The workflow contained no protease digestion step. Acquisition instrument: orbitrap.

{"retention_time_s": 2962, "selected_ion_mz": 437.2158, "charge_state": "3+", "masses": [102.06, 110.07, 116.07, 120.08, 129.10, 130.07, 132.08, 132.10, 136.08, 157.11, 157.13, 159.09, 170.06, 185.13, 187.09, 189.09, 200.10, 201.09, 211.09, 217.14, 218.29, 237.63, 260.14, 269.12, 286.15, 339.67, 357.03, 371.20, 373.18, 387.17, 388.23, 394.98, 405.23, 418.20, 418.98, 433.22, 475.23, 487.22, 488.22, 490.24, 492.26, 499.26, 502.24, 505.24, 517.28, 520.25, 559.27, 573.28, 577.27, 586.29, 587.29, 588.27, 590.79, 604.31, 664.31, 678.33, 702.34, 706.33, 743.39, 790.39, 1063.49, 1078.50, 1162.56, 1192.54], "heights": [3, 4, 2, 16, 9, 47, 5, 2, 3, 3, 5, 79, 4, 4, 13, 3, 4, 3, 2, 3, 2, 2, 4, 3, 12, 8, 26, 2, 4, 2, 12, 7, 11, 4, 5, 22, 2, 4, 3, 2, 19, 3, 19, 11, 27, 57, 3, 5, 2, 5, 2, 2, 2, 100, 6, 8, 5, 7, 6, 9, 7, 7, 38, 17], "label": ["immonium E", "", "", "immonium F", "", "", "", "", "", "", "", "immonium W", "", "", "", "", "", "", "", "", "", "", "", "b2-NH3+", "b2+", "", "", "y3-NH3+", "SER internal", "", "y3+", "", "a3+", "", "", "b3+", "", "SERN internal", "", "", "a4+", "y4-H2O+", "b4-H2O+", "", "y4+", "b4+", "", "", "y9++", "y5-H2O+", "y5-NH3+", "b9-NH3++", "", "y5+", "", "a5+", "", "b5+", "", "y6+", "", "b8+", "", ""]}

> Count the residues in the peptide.
Residue count: 10.

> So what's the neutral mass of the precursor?
First m/z − 1.00728, then × 3: 1308.626 Da.

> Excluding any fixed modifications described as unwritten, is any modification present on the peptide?
No.

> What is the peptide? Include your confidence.
REFSWSERNV, probability 99%

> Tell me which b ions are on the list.
b2, b3, b4, b5 and b8.

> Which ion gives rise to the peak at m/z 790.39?
The peak at m/z 790.39 is assigned to y6+, which represents the last 6 residues (WSERNV), charge 1+.